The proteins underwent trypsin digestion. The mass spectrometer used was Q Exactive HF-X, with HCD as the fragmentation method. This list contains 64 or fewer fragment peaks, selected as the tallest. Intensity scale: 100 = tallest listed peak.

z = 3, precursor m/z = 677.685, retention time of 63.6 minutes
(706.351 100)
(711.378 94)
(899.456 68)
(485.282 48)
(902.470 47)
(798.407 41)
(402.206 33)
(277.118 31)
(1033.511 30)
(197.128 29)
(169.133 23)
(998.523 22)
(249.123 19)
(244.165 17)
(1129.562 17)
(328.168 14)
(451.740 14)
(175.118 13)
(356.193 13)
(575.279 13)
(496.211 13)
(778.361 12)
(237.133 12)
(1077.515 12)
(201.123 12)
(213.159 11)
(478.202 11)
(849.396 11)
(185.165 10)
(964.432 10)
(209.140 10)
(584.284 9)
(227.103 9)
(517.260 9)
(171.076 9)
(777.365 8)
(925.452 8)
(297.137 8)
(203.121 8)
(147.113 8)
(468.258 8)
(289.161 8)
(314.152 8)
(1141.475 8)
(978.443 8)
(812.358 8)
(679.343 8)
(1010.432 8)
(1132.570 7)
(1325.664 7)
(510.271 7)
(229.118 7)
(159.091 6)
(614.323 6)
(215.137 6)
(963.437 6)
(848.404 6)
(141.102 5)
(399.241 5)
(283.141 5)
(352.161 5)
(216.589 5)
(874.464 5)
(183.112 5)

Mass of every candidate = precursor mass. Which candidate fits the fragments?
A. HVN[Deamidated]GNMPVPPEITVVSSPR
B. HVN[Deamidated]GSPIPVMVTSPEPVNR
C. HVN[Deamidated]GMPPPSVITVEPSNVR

Answer B: HVN[Deamidated]GSPIPVMVTSPEPVNR.

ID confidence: 98%
Interpreted peaks: {"175.118": "y1", "289.161": "y2", "485.282": "y4", "614.323": "y5", "711.378": "y6", "356.193": "y6^2", "798.407": "y7", "899.456": "y8", "998.523": "y9", "1129.562": "y10", "237.133": "b2", "352.161": "b3", "496.211": "b5", "297.137": "b6^2", "706.351": "b7", "402.206": "b8^2", "902.470": "b9", "451.740": "b9^2", "1033.511": "b10", "517.260": "b10^2", "1132.570": "b11", "468.258": "y4-NH3", "478.202": "b5-H2O", "209.140": "a2", "169.133": "internal PV-CO", "183.112": "internal VT-H2O", "197.128": "internal PV", "201.123": "internal VT", "227.103": "internal PE", "328.168": "internal PVM"}